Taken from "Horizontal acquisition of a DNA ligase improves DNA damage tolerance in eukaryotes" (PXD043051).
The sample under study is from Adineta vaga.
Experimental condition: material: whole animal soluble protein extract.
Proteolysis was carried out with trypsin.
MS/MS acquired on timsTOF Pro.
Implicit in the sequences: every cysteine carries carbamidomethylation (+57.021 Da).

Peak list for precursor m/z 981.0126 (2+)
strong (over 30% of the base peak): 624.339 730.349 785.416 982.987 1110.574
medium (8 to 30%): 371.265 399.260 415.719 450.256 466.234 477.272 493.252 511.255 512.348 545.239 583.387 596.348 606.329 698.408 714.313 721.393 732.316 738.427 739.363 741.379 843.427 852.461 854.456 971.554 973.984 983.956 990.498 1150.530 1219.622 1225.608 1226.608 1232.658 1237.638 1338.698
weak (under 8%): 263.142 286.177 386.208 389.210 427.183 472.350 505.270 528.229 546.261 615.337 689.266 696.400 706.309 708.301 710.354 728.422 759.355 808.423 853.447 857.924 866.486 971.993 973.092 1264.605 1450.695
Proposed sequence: none found